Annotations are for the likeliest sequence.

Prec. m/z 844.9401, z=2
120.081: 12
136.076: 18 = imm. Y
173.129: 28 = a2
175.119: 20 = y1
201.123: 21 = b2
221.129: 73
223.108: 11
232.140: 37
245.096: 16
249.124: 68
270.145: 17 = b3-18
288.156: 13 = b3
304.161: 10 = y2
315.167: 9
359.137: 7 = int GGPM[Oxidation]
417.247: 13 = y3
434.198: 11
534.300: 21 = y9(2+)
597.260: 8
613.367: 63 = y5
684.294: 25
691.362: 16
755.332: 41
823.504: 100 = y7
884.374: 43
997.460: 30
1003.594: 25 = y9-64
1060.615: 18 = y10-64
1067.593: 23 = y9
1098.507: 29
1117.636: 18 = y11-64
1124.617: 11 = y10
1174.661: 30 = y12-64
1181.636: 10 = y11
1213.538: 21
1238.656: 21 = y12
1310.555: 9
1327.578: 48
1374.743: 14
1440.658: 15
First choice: SLSYGGGPM[Oxidation]PLPVIER
Reliability: 0.99
Mods: oxidation on M9; Molecular formula: C75H121N19O23S; Intensity explained: 48%; Protein: O-succinylbenzoate--CoA ligase (OSB-CoA synthetase) (O-succinylbenzoyl-CoA synthetase) (FRAAL1950, Q0RPD3); Residues: 261-276; Neutral mass: 1687.866 Da; Order taken from the database: S1-L2, P8-M9, P10-L11, P12-V13
Likely also present: TFINDTLEASYSDGR [z=2] - y2 232.14, b2 249.12, y4 434.20, y5 597.26, y6 684.29, y7 755.33, y8 884.37, y9 997.46, y10 1098.51, y11 1213.54, y12 1327.58, y13 1440.66

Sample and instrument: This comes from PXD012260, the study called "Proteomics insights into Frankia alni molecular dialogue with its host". The biological source of the sample is Frankia alni ACN14a. Conditions of this sample: strain: ACN14a. Enzymatic digestion was performed using trypsin. MS used: Q Exactive.